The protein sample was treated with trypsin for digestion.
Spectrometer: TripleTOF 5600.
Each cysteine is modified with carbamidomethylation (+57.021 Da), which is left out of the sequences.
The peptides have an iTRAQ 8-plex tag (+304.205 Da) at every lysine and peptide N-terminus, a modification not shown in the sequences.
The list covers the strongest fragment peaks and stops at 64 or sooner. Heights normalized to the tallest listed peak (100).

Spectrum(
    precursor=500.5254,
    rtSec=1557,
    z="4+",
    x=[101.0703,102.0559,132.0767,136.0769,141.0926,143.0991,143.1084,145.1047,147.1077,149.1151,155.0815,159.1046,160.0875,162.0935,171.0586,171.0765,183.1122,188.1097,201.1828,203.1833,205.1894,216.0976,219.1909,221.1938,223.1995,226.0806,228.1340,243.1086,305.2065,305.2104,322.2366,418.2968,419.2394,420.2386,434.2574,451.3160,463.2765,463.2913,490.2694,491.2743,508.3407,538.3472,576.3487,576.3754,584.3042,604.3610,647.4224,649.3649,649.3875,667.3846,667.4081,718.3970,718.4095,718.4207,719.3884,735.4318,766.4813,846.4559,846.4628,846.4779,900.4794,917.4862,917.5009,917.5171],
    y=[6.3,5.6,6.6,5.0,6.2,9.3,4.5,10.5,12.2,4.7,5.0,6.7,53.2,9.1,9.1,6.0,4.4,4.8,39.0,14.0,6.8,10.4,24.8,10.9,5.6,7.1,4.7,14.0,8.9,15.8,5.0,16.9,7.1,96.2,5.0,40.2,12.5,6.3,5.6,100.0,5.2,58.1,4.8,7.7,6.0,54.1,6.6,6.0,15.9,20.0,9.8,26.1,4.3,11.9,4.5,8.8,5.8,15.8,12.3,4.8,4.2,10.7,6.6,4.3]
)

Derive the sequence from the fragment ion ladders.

The precursor at m/z 500.5254 with charge 4+ has a neutral mass of 1998.072 Da.

Reading the y ions from the C-terminus, with water plus a proton (19.018) as the start:
y1 451.3160: +432.2982 = K(+304.21)
y2 538.3472: +87.0312 = S
y3 667.3846: +129.0374 = E
Subtracting the last y ion from MH+: 1331.70 = a stretch of undetermined residues

The b ladder begins at 1.007 (a proton) and is read from the N-terminus:
b1 420.2386: +419.2313 = D with the terminal +304.21
b2 491.2743: +71.0357 = A
b3 604.3610: +113.0867 = L/I
b4 718.4095: +114.0485 = N
b5 846.4628: +128.0533 = Q
b6 917.5009: +71.0381 = A

From b 917.5009, y 667.3846 and the neutral mass: 415.20 = a stretch of undetermined residues

These steps get as far as DALNQA<gap 415.20>ESK, leaving the gaps open. Read L as L or I.

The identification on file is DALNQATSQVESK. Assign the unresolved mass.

The gap of 415.20 is TSQV, calculated 415.207.
The whole peptide comes to 1998.084 Da, against 1998.072 measured.

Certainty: secure
Peaks accounted for: y1 (451.32) | y2 (538.35) | y3 (667.38) | b1 (420.24) | b2 (491.27) | b3 (604.36) | b4 (718.41) | b5 (846.46) | b6 (917.50) | y3-H2O (649.39) | b6-NH3 (900.48) | a2 (463.28) | a3 (576.38) | internal-SQ (216.10) | internal-LN (228.13) | internal-NQ (243.11) | imm Q (101.07) | imm E (102.06) | tag ion (305.21)